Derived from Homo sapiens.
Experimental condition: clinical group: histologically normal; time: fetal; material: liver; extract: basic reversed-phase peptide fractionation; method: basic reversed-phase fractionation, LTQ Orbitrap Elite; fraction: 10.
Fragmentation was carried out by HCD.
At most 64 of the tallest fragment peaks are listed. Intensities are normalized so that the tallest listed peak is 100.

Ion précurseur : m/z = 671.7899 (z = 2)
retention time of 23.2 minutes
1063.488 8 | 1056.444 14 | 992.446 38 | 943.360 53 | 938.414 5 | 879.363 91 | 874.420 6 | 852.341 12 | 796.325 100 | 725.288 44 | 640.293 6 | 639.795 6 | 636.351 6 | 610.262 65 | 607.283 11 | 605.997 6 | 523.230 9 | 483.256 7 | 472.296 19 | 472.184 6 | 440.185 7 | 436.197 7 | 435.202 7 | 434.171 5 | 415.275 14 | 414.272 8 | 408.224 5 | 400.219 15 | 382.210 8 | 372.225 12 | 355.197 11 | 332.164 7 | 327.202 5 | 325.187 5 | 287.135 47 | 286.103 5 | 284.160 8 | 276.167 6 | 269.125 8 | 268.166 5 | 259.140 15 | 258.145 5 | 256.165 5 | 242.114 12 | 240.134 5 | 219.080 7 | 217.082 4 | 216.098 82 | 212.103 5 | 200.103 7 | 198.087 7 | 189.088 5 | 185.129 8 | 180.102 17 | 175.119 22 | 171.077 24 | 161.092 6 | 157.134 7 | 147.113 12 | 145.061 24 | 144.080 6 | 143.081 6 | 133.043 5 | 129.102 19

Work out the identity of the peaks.
- 796.325: y(7)
- 879.363: y(8)-CH4SO
- 216.098: b(3)
- 610.262: y(5)
- 943.360: y(8)
- 287.135: b(4)
- 725.288: y(6)
- 992.446: y(9)-CH4SO
- 145.061: b(2)
- 175.119: y(1)
- 259.140: y(2)-NH3
- 400.219: b(5)
- 1056.444: y(9)
- 372.225: a(5)
- 523.230: y(4)
- 382.210: b(5)-H2O
- 1063.488: y(10)-CH4SO
- 269.125: b(4)-H2O
- 185.129: int. AL
- 332.164: int. ALM[+15.9949]
- 219.080: int. M[+15.9949]A
- 198.087: b(3)-H2O
- 436.197: y(3)
- 200.103: int. GAA
- 157.134: int. AL-CO
- 440.185: y(8)-CH4SO(2+)
- 483.256: b(6)-CH4SO
- 276.167: y(2)
- 143.081: int. AA
- 472.184: y(8)(2+)
- 640.293: parent-CH4SO(2+) iso1
- 639.795: parent-CH4SO(2+)
- 133.043: C(cam) immonium
- 256.165: int. AAL

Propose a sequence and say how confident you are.
SGAALM[+15.9949]ADSSC[+57.0215]TR
Reliability: firm, 99%

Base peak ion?
The peak at m/z 796.325 comes from y(7), that is, the last 7 residues (ADSSCTR), charge 1+.

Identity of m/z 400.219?
Peak m/z 400.219 -> b(5): the first 5 residues (SGAAL), charge 1+.